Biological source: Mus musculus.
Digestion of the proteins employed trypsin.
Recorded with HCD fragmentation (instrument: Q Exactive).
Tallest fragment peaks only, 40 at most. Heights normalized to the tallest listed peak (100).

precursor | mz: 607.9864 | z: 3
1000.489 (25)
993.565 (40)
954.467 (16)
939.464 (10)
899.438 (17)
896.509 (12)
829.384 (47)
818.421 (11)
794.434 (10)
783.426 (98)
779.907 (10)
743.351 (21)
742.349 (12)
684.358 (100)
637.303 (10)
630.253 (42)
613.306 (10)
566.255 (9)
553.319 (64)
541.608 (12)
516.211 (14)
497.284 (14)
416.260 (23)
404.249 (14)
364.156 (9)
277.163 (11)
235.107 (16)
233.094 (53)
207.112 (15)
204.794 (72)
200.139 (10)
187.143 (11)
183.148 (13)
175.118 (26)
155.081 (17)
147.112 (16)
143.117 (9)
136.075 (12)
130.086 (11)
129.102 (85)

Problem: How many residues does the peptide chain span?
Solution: Residues: 16.

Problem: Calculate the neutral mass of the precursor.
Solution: The m/z less the proton mass (1.00728), all multiplied by 3, is 1820.937 Da.

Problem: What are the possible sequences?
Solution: KAPGVM[Oxidation]DNPLVMHQLR (99%)

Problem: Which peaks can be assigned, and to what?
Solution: internal PG 155.081, y1+ 175.118, b2+ 200.139, y4++ 277.163, y3+ 416.260, y8++ 497.284, internal PGVM[Oxidation]D 516.211, y14+++ 541.608, y4+ 553.319, internal PGVM[Oxidation]DN 630.253, y5+ 684.358, y6+ 783.426, b8+ 829.384, y7+ 896.509, y8+ 993.565